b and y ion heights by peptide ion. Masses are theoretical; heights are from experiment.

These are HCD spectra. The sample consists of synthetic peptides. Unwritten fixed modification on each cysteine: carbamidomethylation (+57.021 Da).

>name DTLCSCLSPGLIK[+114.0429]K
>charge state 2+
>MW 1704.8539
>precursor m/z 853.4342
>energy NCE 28
#peak_mz	Abund	Annotation
147.11	2	y1+
217.08	11	b2+
330.17	11	b3+
389.25	44	y2+
490.20	12	b4+
502.33	19	y3+
577.23	5	b5+
608.84	1	y10++
615.42	3	y4+
672.44	8	y5+
688.85	14	y11++
737.26	6	b6+
745.40	9	y12++
769.49	100	y6+
795.92	2	y13++
850.34	6	b7+
856.53	59	y7+
937.38	11	b8+
969.61	22	y8+
1091.45	2	b10+
1129.64	22	y9+
1204.53	4	b11+
1216.67	42	y10+
1317.62	3	b12+
1376.70	23	y11+
$$$$

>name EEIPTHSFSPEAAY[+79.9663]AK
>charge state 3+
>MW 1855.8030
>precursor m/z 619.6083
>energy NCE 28
#peak_mz	Abund	Annotation
147.11	14	y1+
218.15	13	y2+
231.09	40	y3++
259.09	85	b2+
302.13	3	y5++
354.17	13	b6++
372.18	4	b3+
415.18	99	y7++
458.69	4	y8++
461.18	31	y3+
532.22	50	y4+
570.28	8	b5+
603.25	100	y5+
644.27	26	y11++
732.30	23	y6+
743.32	25	y13++
799.87	8	y14++
829.35	49	y7+
864.39	20	y15++
916.38	17	y8+
1028.47	5	b9+
1150.48	4	y10+
$$$$

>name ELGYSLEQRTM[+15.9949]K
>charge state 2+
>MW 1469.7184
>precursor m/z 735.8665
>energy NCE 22
#peak_mz	Abund	Annotation
147.11	10	y1+
243.13	14	b2+
294.15	10	y2+
300.16	14	b3+
395.20	14	y3+
463.22	14	b4+
504.76	5	y8++
550.25	10	b5+
551.30	14	y4+
586.29	24	y9++
589.30	5	b10++
614.80	100	y10++
662.81	14	b11++
663.33	14	b6+
671.35	48	y11++
679.36	43	y5+
792.38	14	b7+
808.40	33	y6+
920.44	5	b8+
921.48	19	y7+
1008.51	52	y8+
1076.54	5	b9+
1177.58	10	b10+
1228.60	19	y10+
$$$$

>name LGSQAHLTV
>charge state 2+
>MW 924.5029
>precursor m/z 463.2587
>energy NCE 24
#peak_mz	Abund	Annotation
118.09	19	y1+
171.11	36	b2+
219.13	29	y2+
258.14	9	b3+
297.65	2	b6++
332.22	4	y3+
354.20	8	b7++
378.21	18	y7++
386.20	4	b4+
404.72	33	b8++
406.72	2	y8++
457.24	3	b5+
469.28	10	y4+
540.31	17	y5+
594.30	22	b6+
668.37	12	y6+
707.38	24	b7+
755.40	50	y7+
808.43	23	b8+
812.43	100	y8+
$$$$

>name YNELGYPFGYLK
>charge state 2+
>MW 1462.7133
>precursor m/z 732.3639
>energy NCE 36
#peak_mz	Abund	Annotation
147.11	12	y1+
260.20	16	y2+
278.11	77	b2+
362.71	1	y6++
407.16	33	b3+
423.26	12	y3+
480.28	32	y4+
627.35	9	y5+
724.40	100	y6+
887.47	13	y7+
944.49	40	y8+
1057.57	14	y9+
1186.61	7	y10+
1300.66	1	y11+
$$$$